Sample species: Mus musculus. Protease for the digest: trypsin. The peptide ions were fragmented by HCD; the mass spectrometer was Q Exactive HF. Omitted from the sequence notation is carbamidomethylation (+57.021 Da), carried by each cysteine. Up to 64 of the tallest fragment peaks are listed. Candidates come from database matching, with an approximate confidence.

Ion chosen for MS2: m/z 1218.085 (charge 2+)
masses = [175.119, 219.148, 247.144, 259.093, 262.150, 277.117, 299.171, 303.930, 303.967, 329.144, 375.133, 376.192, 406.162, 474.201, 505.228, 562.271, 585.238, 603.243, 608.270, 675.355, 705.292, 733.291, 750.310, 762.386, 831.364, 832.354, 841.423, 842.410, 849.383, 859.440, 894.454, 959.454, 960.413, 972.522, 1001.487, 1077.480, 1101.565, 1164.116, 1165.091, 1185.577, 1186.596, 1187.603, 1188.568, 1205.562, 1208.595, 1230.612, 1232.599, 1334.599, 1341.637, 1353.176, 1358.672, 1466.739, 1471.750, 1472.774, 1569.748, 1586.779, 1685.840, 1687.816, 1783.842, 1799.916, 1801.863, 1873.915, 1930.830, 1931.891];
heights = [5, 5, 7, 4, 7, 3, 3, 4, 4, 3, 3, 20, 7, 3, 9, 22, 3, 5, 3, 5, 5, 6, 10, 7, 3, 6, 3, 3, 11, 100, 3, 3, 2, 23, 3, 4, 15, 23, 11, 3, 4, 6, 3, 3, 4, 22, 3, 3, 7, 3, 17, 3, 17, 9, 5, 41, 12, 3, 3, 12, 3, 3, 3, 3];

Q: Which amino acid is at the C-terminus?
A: R, arginine.

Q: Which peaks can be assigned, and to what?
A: 175.12 = y1, 219.15 = a2, 247.14 = b2, 259.09 = internal EE, 262.15 = y2, 277.12 = internal FE, 329.14 = internal NVD, 375.13 = internal EMN, 406.16 = internal FEE, 474.20 = internal EMNV, 505.23 = b4, 562.27 = y4, 675.36 = y5, 733.29 = b6-NH3, 750.31 = b6, 762.39 = y6, 831.36 = b7-H2O, 832.35 = b7-NH3, 841.42 = y7-H2O, 842.41 = y7-NH3, 849.38 = b7, 859.44 = y7, 972.52 = y8, 1077.48 = b9, 1101.57 = y9, 1230.61 = y10, 1334.60 = b11, 1341.64 = y11-NH3, 1358.67 = y11, 1471.75 = y12, 1569.75 = y13-NH3, 1586.78 = y13, 1685.84 = y14

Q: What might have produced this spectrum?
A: VFEEMNVDLQEELPSLWNSR [0.99]

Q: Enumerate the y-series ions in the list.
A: y1, y2, y4, y5, y6, y7, y8, y9, y10, y11, y12, y13 and y14.

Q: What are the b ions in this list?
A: b2, b4, b6, b7, b9 and b11.

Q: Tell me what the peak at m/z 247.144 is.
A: m/z 247.144 is identified as b2, representing the first 2 residues (VF), charge 1+.